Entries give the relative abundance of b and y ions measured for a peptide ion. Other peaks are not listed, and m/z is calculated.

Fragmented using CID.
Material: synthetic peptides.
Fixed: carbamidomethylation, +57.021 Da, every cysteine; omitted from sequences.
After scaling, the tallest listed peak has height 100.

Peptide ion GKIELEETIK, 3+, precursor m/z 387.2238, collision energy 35
(147.113 22.1) <y1+>;
(181.126 2.7) <y3++>;
(186.124 17.3) <b2+>;
(214.629 7.2) <b4++>;
(245.647 9.2) <y4++>;
(260.197 10.8) <y2+>;
(271.171 38.2) <b5++>;
(299.208 7.6) <b3+>;
(310.169 18.4) <y5++>;
(335.692 52.2) <b6++>;
(361.245 31.7) <y3+>;
(366.711 29.1) <y6++>;
(400.213 14.3) <b7++>;
(428.250 38.8) <b4+>;
(431.232 6.1) <y7++>;
(487.774 35.8) <y8++>;
(490.287 100.0) <y4+>;
(507.279 5.7) <b9++>;
(541.334 38.0) <b5+>;
(551.821 1.5) <y9++>;
(619.330 50.5) <y5+>;
(670.377 11.2) <b6+>;
(732.414 2.3) <y6+>;
(799.420 0.4) <b7+>;
(861.456 0.4) <y7+>;
(900.467 1.6) <b8+>

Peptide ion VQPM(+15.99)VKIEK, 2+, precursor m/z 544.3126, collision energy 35
(228.134 0.3) <b2+>;
(259.171 1.1) <y4++>;
(276.155 16.9) <y2+>;
(325.187 0.5) <b3+>;
(382.223 0.1) <y6++>;
(389.239 100.0) <y3+>;
(406.739 1.3) <b7++>;
(430.749 1.4) <y7++>;
(471.260 2.5) <b8++>;
(472.222 1.1) <b4+>;
(494.778 0.5) <y8++>;
(517.334 63.4) <y4+>;
(571.291 12.7) <b5+>;
(699.386 8.8) <b6+>;
(763.438 0.7) <y6+>;
(812.470 28.0) <b7+>;
(860.491 2.9) <y7+>;
(941.512 90.3) <b8+>

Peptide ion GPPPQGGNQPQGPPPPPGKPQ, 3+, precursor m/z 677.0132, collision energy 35
(215.126 0.1) <y4++>;
(244.129 6.5) <y2+>;
(252.134 1.1) <b3+>;
(263.653 0.7) <y5++>;
(312.179 4.8) <y6++>;
(349.187 0.6) <b4+>;
(360.706 17.5) <y7++>;
(372.224 0.5) <y3+>;
(409.232 31.6) <y8++>;
(429.246 0.5) <y4+>;
(457.758 95.4) <y9++>;
(477.246 9.0) <b5+>;
(486.269 30.3) <y10++>;
(526.298 5.6) <y5+>;
(534.267 2.7) <b6+>;
(550.298 3.1) <y11++>;
(591.289 2.6) <b7+>;
(598.825 100.0) <y12++>;
(623.351 14.4) <y6+>;
(662.854 7.9) <y13++>;
(705.331 3.3) <b8+>;
(720.404 30.6) <y7+>;
(748.386 4.2) <y15++>;
(776.897 15.1) <y16++>;
(817.457 37.0) <y8+>;
(833.390 36.7) <b9+>;
(840.926 1.2) <y17++>;
(889.453 1.0) <y18++>;
(893.455 24.2) <b19++>;
(914.509 11.9) <y9+>;
(930.443 0.8) <b10+>;
(941.982 4.0) <b20++>;
(971.531 8.2) <y10+>;
(986.505 0.2) <y20++>;
(1058.501 21.6) <b11+>;
(1099.589 3.0) <y11+>;
(1115.523 48.0) <b12+>;
(1196.642 1.0) <y12+>;
(1212.576 3.9) <b13+>;
(1309.628 1.0) <b14+>;
(1406.681 0.4) <b15+>;
(1503.734 0.1) <b16+>

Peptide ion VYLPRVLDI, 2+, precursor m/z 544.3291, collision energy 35
(247.129 12.7) <y2+>;
(263.139 59.6) <b2+>;
(308.195 0.9) <y5++>;
(315.192 0.5) <b5++>;
(360.213 9.8) <y3+>;
(364.726 2.6) <b6++>;
(376.223 39.2) <b3+>;
(413.263 56.2) <y7++>;
(421.268 7.6) <b7++>;
(459.281 3.9) <y4+>;
(473.276 4.1) <b4+>;
(478.782 63.3) <b8++>;
(494.795 21.6) <y8++>;
(615.382 2.8) <y5+>;
(629.377 3.3) <b5+>;
(712.435 100.0) <y6+>;
(728.445 5.3) <b6+>;
(825.519 71.7) <y7+>;
(841.529 21.7) <b7+>;
(956.556 15.1) <b8+>;
(988.583 1.7) <y8+>

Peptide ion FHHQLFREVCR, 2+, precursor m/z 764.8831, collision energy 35
(285.135 52.9) <b2+>;
(335.150 7.9) <y2+>;
(360.185 0.5) <y5++>;
(422.194 26.6) <b3+>;
(434.218 34.5) <y3+>;
(483.756 2.2) <b7++>;
(490.261 0.8) <y7++>;
(548.278 5.4) <b8++>;
(550.252 13.7) <b4+>;
(554.290 5.5) <y8++>;
(563.261 25.9) <y4+>;
(622.819 76.6) <y9++>;
(663.336 13.0) <b5+>;
(677.827 11.7) <b10++>;
(691.349 31.4) <y10++>;
(719.362 100.0) <y5+>;
(810.405 11.3) <b6+>;
(866.430 6.7) <y6+>;
(966.506 18.8) <b7+>;
(979.514 8.1) <y7+>;
(1095.548 47.1) <b8+>;
(1107.573 5.6) <y8+>;
(1194.617 21.2) <b9+>;
(1244.632 5.0) <y9+>;
(1354.647 12.0) <b10+>;
(1381.691 0.7) <y10+>

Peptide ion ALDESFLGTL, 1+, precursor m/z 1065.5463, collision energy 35
(300.155 0.9) <b3+>;
(403.255 2.7) <y4+>;
(429.198 4.4) <b4+>;
(516.230 13.8) <b5+>;
(550.324 10.9) <y5+>;
(637.356 6.6) <y6+>;
(663.298 43.4) <b6+>;
(766.398 16.3) <y7+>;
(776.383 85.2) <b7+>;
(833.404 34.1) <b8+>;
(881.425 6.2) <y8+>;
(934.452 100.0) <b9+>;
(994.509 0.6) <y9+>

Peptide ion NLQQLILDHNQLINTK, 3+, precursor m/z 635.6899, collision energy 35
(228.134 11.6) <b2+>;
(238.147 0.1) <y4++>;
(248.160 0.7) <y2+>;
(356.193 9.8) <b3+>;
(358.719 0.2) <y6++>;
(362.203 3.3) <y3+>;
(415.740 0.5) <y7++>;
(475.287 6.2) <y4+>;
(484.251 15.1) <b4+>;
(484.270 15.1) <y8++>;
(538.298 1.6) <b9++>;
(541.783 10.1) <y9++>;
(588.372 6.3) <y5+>;
(595.320 2.7) <b10++>;
(597.336 18.0) <b5+>;
(598.325 87.8) <y10++>;
(654.867 47.4) <y11++>;
(659.349 9.5) <b11++>;
(710.420 9.3) <b6+>;
(711.409 46.4) <y12++>;
(715.891 2.2) <b12++>;
(716.430 4.4) <y6+>;
(775.438 100.0) <y13++>;
(823.504 6.1) <b7+>;
(829.455 0.9) <b14++>;
(896.010 4.6) <y15++>;
(938.531 1.3) <b8+>;
(967.532 1.3) <y8+>;
(1075.589 0.1) <b9+>;
(1082.559 0.7) <y9+>;
(1189.632 0.2) <b10+>;
(1195.643 0.6) <y10+>;
(1308.727 0.1) <y11+>;
(1317.691 0.2) <b11+>;
(1421.811 0.1) <y12+>;
(1430.775 0.2) <b12+>

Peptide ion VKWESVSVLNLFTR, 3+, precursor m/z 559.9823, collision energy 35
(175.119 2.5) <y1+>;
(212.121 0.4) <y3++>;
(228.171 8.2) <b2+>;
(268.663 1.5) <y4++>;
(272.150 0.1) <b4++>;
(276.167 18.4) <y2+>;
(315.666 1.1) <b5++>;
(325.685 7.7) <y5++>;
(365.200 3.4) <b6++>;
(382.227 22.8) <y6++>;
(408.716 3.6) <b7++>;
(414.250 2.8) <b3+>;
(423.235 100.0) <y3+>;
(431.761 8.3) <y7++>;
(458.250 16.2) <b8++>;
(475.277 22.7) <y8++>;
(514.792 40.7) <b9++>;
(524.811 3.3) <y9++>;
(536.319 31.6) <y4+>;
(543.293 8.5) <b4+>;
(568.327 2.3) <y10++>;
(571.814 14.3) <b10++>;
(628.356 47.1) <b11++>;
(630.325 5.6) <b5+>;
(632.848 3.3) <y11++>;
(650.362 86.5) <y5+>;
(701.890 10.7) <b12++>;
(725.888 7.6) <y12++>;
(729.393 24.2) <b6+>;
(752.414 6.5) <b13++>;
(763.446 36.8) <y6+>;
(789.936 1.4) <y13++>;
(816.425 9.7) <b7+>;
(862.515 3.1) <y7+>;
(915.493 30.4) <b8+>;
(949.547 5.5) <y8+>;
(1028.578 8.5) <b9+>;
(1142.620 1.3) <b10+>

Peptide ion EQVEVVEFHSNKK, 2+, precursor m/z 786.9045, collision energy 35
(258.108 10.7) <b2+>;
(275.208 8.8) <y2+>;
(357.177 12.4) <b3+>;
(389.251 10.4) <y3+>;
(445.230 2.0) <y7++>;
(476.283 39.6) <y4+>;
(486.219 9.5) <b4+>;
(544.298 22.4) <y9++>;
(549.267 11.2) <b9++>;
(585.288 24.6) <b5+>;
(608.820 19.9) <y10++>;
(613.342 54.6) <y5+>;
(658.354 42.0) <y11++>;
(684.356 12.8) <b6+>;
(713.852 31.9) <b12++>;
(722.383 35.8) <y12++>;
(760.410 99.7) <y6+>;
(813.399 10.2) <b7+>;
(889.453 85.4) <y7+>;
(960.467 8.6) <b8+>;
(988.521 100.0) <y8+>;
(1087.589 51.7) <y9+>;
(1097.526 21.6) <b9+>;
(1184.558 7.6) <b10+>;
(1216.632 41.2) <y10+>;
(1298.601 11.9) <b11+>;
(1315.700 23.3) <y11+>;
(1426.696 17.6) <b12+>